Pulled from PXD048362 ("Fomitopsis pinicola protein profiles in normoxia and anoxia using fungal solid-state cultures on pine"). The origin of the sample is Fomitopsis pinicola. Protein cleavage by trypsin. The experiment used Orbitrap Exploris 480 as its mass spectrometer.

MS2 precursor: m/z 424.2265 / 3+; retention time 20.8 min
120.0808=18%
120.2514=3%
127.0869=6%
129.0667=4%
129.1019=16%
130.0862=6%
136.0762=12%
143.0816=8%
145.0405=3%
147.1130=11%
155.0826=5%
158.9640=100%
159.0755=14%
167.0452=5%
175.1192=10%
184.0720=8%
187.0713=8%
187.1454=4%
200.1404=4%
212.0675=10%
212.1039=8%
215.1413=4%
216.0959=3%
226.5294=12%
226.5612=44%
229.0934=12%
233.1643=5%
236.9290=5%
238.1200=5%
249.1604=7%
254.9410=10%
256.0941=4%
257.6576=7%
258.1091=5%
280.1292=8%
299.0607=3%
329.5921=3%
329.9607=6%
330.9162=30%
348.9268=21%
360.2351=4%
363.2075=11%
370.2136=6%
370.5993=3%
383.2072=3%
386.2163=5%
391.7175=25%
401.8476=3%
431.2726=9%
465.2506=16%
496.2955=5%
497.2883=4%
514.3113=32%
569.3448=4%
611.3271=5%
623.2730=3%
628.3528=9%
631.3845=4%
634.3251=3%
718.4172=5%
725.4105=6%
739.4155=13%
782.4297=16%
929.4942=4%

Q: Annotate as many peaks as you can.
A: y1 = 147.1130 | y4 = 514.3113 | y4++ = 257.6576 | y5 = 628.3528 | y6 = 725.4105 | y6++ = 363.2075 | y7 = 782.4297 | y7++ = 391.7175 | y8 = 929.4942 | y8++ = 465.2506 | b2 = 229.0934 | y1-H2O = 129.1019 | y1-NH3 = 130.0862 | y4-NH3 = 497.2883 | y5-NH3 = 611.3271 | y7-NH3++ = 383.2072 | b2-NH3 = 212.0675 | F immonium = 120.0808

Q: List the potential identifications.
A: {"NNLFGPNPNRK": "near certain"}

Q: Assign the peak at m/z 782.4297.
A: What appears at m/z 782.4297 is y7, namely the last 7 residues (GPNPNRK), charge 1+.

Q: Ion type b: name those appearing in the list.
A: b2.